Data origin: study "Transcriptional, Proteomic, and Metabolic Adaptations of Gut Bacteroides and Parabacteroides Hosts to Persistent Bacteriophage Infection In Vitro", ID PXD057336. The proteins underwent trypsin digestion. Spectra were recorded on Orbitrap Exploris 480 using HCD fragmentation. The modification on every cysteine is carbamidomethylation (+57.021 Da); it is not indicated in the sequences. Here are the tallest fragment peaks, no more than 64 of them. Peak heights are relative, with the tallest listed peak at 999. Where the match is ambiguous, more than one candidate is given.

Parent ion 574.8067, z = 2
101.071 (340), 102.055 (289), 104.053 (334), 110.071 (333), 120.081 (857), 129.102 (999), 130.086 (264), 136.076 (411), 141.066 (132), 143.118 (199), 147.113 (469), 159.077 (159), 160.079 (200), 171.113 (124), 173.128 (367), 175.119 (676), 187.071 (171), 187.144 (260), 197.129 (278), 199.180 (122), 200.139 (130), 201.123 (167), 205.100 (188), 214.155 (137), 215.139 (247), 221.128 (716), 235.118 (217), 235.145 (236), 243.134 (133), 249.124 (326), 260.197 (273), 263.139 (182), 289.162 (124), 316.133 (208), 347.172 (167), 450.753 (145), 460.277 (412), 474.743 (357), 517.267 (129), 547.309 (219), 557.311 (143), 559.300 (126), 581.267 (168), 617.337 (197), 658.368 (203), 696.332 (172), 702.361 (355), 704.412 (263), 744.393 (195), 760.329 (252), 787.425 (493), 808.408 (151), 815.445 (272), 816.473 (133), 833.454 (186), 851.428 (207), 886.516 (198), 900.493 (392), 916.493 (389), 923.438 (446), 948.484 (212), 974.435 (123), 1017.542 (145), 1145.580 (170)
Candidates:
1. TFIEHFNLK (very strong)
Modifications: none
Calculated monoisotopic mass: 1147.6026 Da
Precursor mass error: -3.3 ppm
Share of listed intensity explained: 30%
Bonds covered: 4 of 8
From protein: Uncharacterized protein (GKD58_09135, A0A6I2NAT1)
Protein positions: 109-117
Observed mass: 1147.599 Da
Stretches of unproven order: T1-F2, I3-E4, H5-N7
Peaks accounted for:
mz,ion
102.055,imm(E)
110.071,imm(H)
120.081,imm(F)
129.102,y_1-H2O
130.086,y_1-NH3
147.113,y_1
221.128,a_2
249.124,b_2
260.197,y_2
450.753,y_7 2+
658.368,y_5
900.493,y_7
Another precursor seems to contribute: MTTLEPVAMR/2 at m/z 574.80, with y_1 175.119, y_6 702.361, y_7 815.445, y_8 916.493, y_9 1017.542